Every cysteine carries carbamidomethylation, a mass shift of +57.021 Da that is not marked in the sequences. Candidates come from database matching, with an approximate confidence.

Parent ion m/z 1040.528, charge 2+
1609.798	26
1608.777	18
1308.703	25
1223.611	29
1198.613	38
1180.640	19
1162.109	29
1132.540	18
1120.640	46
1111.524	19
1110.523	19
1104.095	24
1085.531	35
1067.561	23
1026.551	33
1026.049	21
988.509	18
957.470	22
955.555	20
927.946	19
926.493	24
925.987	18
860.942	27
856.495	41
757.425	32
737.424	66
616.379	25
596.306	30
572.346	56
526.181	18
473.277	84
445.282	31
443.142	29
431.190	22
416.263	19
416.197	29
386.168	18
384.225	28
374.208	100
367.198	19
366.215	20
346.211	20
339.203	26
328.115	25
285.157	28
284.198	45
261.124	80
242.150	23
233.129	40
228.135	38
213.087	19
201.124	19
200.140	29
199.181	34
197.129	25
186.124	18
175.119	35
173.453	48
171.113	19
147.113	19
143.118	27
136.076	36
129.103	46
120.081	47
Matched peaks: y1 +R (175.119), y10 (1110.523), y11 +L (1223.611), b4 (416.197), a2 (186.124), immonium Y (136.076), y10 13C (1111.524)
Rank 1: NVMAIASGILSGLGYQDNTR
How sure: low
Next best: TVGEQLSNQFAVGLARM[Oxidation]SR (very low)
Observed mass: 2079.041 Da

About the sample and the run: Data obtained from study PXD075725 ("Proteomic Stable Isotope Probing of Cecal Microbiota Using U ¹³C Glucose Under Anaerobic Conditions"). The proteins were cleaved with trypsin. Fragmentation by HCD; spectra measured on Orbitrap Fusion Lumos.